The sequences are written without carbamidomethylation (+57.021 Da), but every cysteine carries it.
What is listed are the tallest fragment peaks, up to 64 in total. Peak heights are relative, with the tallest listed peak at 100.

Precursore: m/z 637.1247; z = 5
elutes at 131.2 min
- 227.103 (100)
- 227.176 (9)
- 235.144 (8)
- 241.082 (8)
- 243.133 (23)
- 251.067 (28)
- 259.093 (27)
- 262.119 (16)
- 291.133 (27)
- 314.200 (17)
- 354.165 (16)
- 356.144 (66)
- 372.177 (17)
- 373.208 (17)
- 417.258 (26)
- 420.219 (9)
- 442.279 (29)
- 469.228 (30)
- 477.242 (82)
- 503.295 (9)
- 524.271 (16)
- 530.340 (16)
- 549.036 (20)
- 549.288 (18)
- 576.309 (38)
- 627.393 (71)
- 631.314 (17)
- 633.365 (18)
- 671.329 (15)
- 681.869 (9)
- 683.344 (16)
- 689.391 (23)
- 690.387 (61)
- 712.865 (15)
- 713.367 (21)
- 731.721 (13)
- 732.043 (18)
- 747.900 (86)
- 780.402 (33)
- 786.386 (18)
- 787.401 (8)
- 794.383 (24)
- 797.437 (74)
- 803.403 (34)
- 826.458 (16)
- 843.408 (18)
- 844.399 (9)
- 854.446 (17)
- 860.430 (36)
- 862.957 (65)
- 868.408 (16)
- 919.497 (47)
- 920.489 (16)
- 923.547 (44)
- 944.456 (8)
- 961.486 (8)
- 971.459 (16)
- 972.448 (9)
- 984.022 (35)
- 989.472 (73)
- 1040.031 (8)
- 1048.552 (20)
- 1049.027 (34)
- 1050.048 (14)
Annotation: 417.258 (y3) | 530.340 (y4) | 627.393 (y5) | 314.200 (y5 2+) | 923.547 (y8) | 633.365 (y10 2+) | 690.387 (y11 2+) | 747.900 (y12 2+) | 797.437 (y13 2+) | 862.957 (y14 2+) | 919.497 (y15 2+) | 984.022 (y16 2+) | 1048.552 (y17 2+) | 731.721 (y18 3+) | 503.295 (b4) | 803.403 (b7) | 860.430 (b8) | 989.472 (b9) | 844.399 (b15 2+) | 681.869 (y11-NH3 2+) | 854.446 (y14-NH3 2+) | 1040.031 (y17-NH3 2+) | 786.386 (b7-NH3) | 843.408 (b8-NH3) | 971.459 (b9-H2O) | 972.448 (b9-NH3) | 227.103 (internal EP) | 241.082 (internal EE-H2O) | 243.133 (internal EL) | 259.093 (internal EE) | 262.119 (internal NF) | 354.165 (internal EEL-H2O) | 356.144 (internal EPE) | 372.177 (internal EEL) | 469.228 (internal PEEL)
Possible sequences: {"KLNFNGEGEPEELMVDNWRPAQPLKNR": 0.99}
Calculated monoisotopic mass: 3180.5775 Da; Precursor mass error: +3.0 ppm; Bond coverage: 16 of 26; Source protein: Carbonic anhydrase 2 (CA2, P00918); Stretches of unproven order: K1-F4, N5-E7, W18-R19, P20-Q22, K25-R27

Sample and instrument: Source species: Homo sapiens. Sample conditions: material: colon mucosa biopsy; clinical group: rheumatoid arthritis, gastrointestinal healthy; method: label-free LC-MS/MS, Q Exactive Plus, positive DDA. Digestion enzyme: trypsin. The spectra were recorded with HCD fragmentation.